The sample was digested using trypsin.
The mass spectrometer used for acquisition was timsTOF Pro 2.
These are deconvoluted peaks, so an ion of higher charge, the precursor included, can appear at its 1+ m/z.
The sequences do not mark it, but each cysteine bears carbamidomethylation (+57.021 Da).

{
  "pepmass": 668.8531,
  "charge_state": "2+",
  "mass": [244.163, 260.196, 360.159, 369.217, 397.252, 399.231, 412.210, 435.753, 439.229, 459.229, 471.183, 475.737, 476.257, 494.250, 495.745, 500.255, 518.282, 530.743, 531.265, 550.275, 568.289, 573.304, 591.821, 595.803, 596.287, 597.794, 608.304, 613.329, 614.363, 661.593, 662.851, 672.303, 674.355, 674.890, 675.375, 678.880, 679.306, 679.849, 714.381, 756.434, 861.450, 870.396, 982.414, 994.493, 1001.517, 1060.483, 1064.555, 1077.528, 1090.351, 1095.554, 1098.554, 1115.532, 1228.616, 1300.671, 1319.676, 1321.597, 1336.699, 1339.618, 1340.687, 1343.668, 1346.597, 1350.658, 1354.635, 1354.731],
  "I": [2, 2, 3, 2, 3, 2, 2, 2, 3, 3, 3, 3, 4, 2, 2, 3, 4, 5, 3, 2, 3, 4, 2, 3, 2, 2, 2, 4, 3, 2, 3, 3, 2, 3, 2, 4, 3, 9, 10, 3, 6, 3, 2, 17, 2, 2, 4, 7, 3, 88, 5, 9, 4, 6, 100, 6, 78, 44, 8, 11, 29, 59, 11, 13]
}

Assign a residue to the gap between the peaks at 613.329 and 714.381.
The separation is 101.052, consistent with threonine (T) at residue mass 101.048.

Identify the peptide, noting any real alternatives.
QLPHFTSEHIK, 99%

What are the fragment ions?
260.196 is y2; 397.252 is y3; 459.229 is b4-NH3; 476.257 is b4; 530.743 is b9-NH3^2+; 595.803 is b10^2+; 613.329 is y5; 714.381 is y6; 861.450 is y7; 1060.483 is b9-NH3; 1077.528 is b9; 1095.554 is y9; 1336.699 is precursor